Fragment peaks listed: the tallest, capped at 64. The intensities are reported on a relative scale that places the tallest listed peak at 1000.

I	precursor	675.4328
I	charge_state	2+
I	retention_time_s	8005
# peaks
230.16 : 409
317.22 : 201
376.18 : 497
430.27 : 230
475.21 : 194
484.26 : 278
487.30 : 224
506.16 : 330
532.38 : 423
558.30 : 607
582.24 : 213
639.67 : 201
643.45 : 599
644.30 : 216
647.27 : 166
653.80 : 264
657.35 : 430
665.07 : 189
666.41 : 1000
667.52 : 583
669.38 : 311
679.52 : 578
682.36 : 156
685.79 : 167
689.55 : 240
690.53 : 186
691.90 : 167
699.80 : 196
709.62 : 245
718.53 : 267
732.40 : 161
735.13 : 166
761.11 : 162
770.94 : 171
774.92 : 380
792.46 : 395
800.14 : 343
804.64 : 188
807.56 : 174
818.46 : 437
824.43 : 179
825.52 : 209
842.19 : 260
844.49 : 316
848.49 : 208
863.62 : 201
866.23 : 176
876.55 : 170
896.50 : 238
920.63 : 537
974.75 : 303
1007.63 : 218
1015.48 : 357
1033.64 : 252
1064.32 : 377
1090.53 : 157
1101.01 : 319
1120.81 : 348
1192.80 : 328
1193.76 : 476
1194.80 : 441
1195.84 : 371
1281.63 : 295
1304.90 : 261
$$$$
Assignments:
ion	m/z
b1	317.22
y1	376.18
b2	430.27
y2	475.21
b3	487.30
y3	532.38
b4	558.30
precursor-H2O(2+)	666.41
y4	679.52
y5	792.46
b6	818.46
y6	863.62
y7	920.63
y8	1033.64
Rank 1: [TMT6plex]-SLGAIFGVK[TMT6plex] (0.99)
Mods: a TMT 6/10/11-plex tag on the N-terminus and a TMT 6/10/11-plex tag on K9
Molecular formula: C58[13C]8H110N12[15N]2O15
Theoretical neutral mass: 1348.8484 Da
Mass error: +1.9 ppm
Share of listed intensity explained: 30%
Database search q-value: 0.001
Protein match: Sulfide:quinone oxidoreductase, mitochondrial (SQOR, Q9Y6N5)
Order not shown by the fragments: none

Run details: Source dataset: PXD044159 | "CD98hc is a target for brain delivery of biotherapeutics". Organism of origin: Homo sapiens. Proteins were proteolysed with trypsin. The peptide ions were fragmented by CID; the mass spectrometer was Orbitrap Fusion. Expect fragment mass errors of up to 0.5 m/z.